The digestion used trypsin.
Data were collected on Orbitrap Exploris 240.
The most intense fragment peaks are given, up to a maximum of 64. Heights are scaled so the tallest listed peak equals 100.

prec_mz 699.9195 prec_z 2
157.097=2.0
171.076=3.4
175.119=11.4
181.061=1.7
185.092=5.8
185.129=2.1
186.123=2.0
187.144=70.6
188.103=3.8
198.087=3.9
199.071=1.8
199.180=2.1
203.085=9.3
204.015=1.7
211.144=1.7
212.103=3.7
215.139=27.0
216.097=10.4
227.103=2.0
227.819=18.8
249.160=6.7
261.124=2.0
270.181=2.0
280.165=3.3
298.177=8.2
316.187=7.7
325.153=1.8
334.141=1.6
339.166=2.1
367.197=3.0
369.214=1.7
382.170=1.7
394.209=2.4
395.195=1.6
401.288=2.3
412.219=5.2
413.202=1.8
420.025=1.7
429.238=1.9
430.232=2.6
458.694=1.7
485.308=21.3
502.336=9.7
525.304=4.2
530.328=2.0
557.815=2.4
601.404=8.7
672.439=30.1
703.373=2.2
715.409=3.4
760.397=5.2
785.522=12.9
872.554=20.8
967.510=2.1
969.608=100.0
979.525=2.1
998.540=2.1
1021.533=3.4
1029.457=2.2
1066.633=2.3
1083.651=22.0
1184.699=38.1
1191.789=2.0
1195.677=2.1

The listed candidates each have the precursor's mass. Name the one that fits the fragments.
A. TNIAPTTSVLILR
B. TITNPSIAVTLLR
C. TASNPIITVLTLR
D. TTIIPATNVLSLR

Best fit: B
b and y ions matched: 4 for A, 14 for B, 3 for C and 3 for D.

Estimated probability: 0.99
What each peak is:
y1: 175.12
y3: 401.29
y4: 502.34
y5: 601.40
y6: 672.44
y7: 785.52
y8: 872.55
y9: 969.61
y9^2: 485.31
y10: 1083.65
y11: 1184.70
b2: 215.14
b3: 316.19
b4: 430.23
y10-17: 1066.63
b3-18: 298.18
b4-18: 412.22
b4-17: 413.20
a2: 187.14
int(PS-28): 157.10
int(PS): 185.09
int(IA): 185.13
int(TN-28): 188.10
int(TN-18): 198.09
int(NP): 212.10
int(TN): 216.10
int(PSIA): 369.21